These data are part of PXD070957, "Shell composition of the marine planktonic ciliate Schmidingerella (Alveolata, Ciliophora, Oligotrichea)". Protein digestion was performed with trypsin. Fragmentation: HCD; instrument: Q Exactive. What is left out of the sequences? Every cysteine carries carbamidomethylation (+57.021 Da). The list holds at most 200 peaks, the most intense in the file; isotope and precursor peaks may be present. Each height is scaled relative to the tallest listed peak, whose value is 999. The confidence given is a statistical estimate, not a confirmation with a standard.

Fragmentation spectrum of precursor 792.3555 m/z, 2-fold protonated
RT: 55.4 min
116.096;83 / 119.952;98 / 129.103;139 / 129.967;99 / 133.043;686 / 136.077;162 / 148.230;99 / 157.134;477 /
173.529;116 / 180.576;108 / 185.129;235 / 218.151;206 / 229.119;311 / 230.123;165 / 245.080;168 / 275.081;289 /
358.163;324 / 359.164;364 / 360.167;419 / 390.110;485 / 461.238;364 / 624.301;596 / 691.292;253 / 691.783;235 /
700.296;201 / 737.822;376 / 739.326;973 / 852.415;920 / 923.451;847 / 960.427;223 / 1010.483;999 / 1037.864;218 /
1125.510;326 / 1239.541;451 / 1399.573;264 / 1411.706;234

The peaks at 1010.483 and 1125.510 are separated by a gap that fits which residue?
The distance between the peaks is 115.027, which fits the residue mass of aspartate (D), 115.027.

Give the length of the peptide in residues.
It contains 14 residues.

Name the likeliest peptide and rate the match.
ALCNDSSLDFNEAK
ID confidence: 99%

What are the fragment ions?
[(1010.483, "y9+"), (923.451, "y8+"), (133.043, "C(cam) immonium"), (390.110, "int(CND)"), (157.134, "a2+"), (461.238, "y4+"), (1125.510, "y10+"), (1399.573, "y12+"), (691.292, "y12-H2O++"), (691.783, "y12-NH3++"), (185.129, "b2+"), (218.151, "y2+"), (700.296, "y12++"), (129.103, "y1-H2O+")]

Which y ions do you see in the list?
y2, y4, y8, y9, y10 and y12.

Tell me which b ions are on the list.
b2.

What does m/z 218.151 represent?
The signal at m/z 218.151 corresponds to y2+, namely the last 2 residues (AK), charge 1+.